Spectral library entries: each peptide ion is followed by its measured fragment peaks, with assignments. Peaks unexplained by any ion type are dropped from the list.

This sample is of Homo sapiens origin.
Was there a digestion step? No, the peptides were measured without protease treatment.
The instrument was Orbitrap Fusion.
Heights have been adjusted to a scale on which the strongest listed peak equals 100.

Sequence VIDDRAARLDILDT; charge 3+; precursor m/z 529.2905
102.05 -> 3 y1-18,
120.07 -> 12 y1,
185.16 -> 6 a2,
217.08 -> 10 y2-18,
235.09 -> 4 y2,
743.89 -> 1 y13^2,
1108.57 -> 2 b10-17,
1125.60 -> 100 b10,
1238.68 -> 30 b11,
1258.67 -> 3 y11,
1323.77 -> 20 a12,
1351.77 -> 36 b12,
1373.70 -> 21 y12,
1466.80 -> 74 b13
Conf.: very high

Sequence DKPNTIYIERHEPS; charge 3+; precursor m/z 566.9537
136.08 -> 8 imm(Y),
184.11 -> 10 internal-PN-28,
203.10 -> 48 y2,
212.10 -> 15 internal-PN,
226.12 -> 34 b2-18,
227.10 -> 4 b2-17,
244.13 -> 6 b2,
313.15 -> 16 y5^2,
426.23 -> 4 internal-PNTI,
625.31 -> 9 y5,
669.35 -> 4 b6,
754.35 -> 19 y6,
867.43 -> 35 y7,
1030.49 -> 85 y8,
1143.58 -> 16 y9,
1244.62 -> 10 y10,
1350.68 -> 18 b11-17,
1358.66 -> 8 y11,
1437.71 -> 27 y12-18,
1455.72 -> 100 y12,
1496.75 -> 15 b12
Conf.: very high

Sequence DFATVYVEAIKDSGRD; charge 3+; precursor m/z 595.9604
120.08 -> 8 imm(F),
136.08 -> 8 imm(Y),
173.13 -> 6 internal-TV-28,
201.12 -> 2 internal-TV,
235.11 -> 70 a2,
235.14 -> 8 internal-VY-28,
263.10 -> 25 b2,
263.14 -> 6 internal-VY,
334.14 -> 5 b3,
364.19 -> 6 internal-TVY,
392.18 -> 2 internal-YVE,
417.18 -> 4 b4-18,
431.22 -> 4 y8^2,
434.20 -> 16 y4,
463.22 -> 3 internal-YVEA,
549.23 -> 11 y5,
677.32 -> 22 y6,
790.40 -> 20 y7,
861.44 -> 27 y8,
990.48 -> 58 y9,
1089.55 -> 36 y10,
1252.62 -> 100 y11,
1351.68 -> 31 y12,
1452.73 -> 38 y13,
1505.76 -> 16 y14-18,
1523.77 -> 46 y14
Conf.: very high

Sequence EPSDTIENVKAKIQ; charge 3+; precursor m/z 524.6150
130.05 -> 6 y1-17,
147.08 -> 24 y1,
187.14 -> 14 internal-TI-28,
203.07 -> 15 internal-SD,
209.09 -> 62 b2-18,
215.14 -> 4 internal-TI,
260.16 -> 20 y2,
286.10 -> 5 internal-SDT-18,
296.12 -> 6 b3-18,
304.11 -> 20 internal-SDT,
388.26 -> 4 y3,
411.15 -> 9 b4-18,
441.32 -> 5 internal-KAKI,
456.27 -> 19 y8-18^2,
459.29 -> 18 y4,
512.20 -> 17 b5-18,
587.39 -> 36 y5,
664.36 -> 27 y12-18^2,
686.46 -> 11 y6,
783.47 -> 12 y7-17,
800.50 -> 45 y7,
911.53 -> 7 y8-18,
912.51 -> 7 y8-17,
929.54 -> 100 y8,
1042.63 -> 74 y9,
1143.67 -> 98 y10,
1240.69 -> 36 y11-18,
1258.70 -> 49 y11,
1345.73 -> 76 y12
Conf.: very high

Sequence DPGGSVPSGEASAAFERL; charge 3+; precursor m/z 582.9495
102.05 -> 9 imm(E),
120.08 -> 7 imm(F),
185.09 -> 9 a2,
187.07 -> 6 internal-GE,
288.20 -> 5 y2,
327.13 -> 7 b4,
371.15 -> 9 internal-PSGE,
396.15 -> 10 b5-18,
417.24 -> 10 y3,
495.22 -> 28 b6-18,
513.23 -> 35 b6,
564.32 -> 51 y4,
635.35 -> 100 y5,
697.31 -> 8 b8,
706.38 -> 51 y6,
736.33 -> 10 b9-18,
793.42 -> 63 y7,
864.46 -> 30 y8,
865.36 -> 11 b10-18,
883.38 -> 37 b10
Conf.: very high